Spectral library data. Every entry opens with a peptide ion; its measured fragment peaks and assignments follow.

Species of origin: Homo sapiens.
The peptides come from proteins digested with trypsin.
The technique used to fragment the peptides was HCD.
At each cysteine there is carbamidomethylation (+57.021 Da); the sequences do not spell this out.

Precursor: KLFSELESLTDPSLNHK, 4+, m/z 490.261
(120.08) 6 (imm(F))
(129.10) 13 (y1-H2O)
(130.05) 4
(147.11) 5 (y1)
(171.08) 7
(173.13) 48 (internal SL-CO)
(187.14) 4 (internal LT-CO)
(189.09) 7 (internal SE-CO)
(197.13) 5 (internal LT-H2O)
(199.07) 10 (internal SE-H2O)
(201.12) 25 (internal SL)
(215.14) 9 (internal LT)
(217.08) 18 (internal SE)
(242.19) 4 (b2)
(243.13) 7 (internal EL)
(266.15) 7
(284.17) 12 (y2)
(302.17) 5 (internal SLT)
(312.15) 14 (internal SEL-H2O)
(330.16) 6 (internal SEL)
(339.19) 6 (y6-H2O++)
(346.14) 5 (internal FSE-H2O)
(348.19) 57 (y6++)
(364.15) 7 (internal FSE)
(371.24) 5 (b3-H2O)
(389.26) 8 (b3)
(395.19) 9
(398.21) 10 (y3)
(399.19) 4
(405.71) 6 (y7++)
(413.20) 6 (internal DPSL)
(447.23) 4 (y8-H2O++)
(456.23) 17 (y8++)
(458.27) 10 (b4-H2O)
(476.29) 6 (b4)
(477.23) 6 (internal LFSE)
(510.22) 5
(511.29) 7 (y4)
(512.77) 7 (y9++)
(547.29) 6
(549.28) 9 (internal PSLNH)
(550.27) 5
(556.29) 12 (y10++)
(567.29) 6
(569.31) 4
(577.33) 9 (a5)
(580.32) 4 (y5-H2O)
(587.32) 16 (b5-H2O)
(598.33) 15 (y5)
(603.30) 5
(605.33) 56 (b5)
(611.81) 5 (y11-H2O++)
(612.30) 7 (y11-H2O++ isotope)
(620.81) 4 (y11++)
(677.37) 7
(678.36) 13 (y6-NH3)
(690.42) 5 (a6)
(695.38) 100 (y6)
(700.40) 7 (b6-H2O)
(718.41) 27 (b6)
(810.41) 20 (y7)
(830.47) 6
(847.46) 5 (b7)
(911.46) 24 (y8)
Confidence in the match: secure, 99%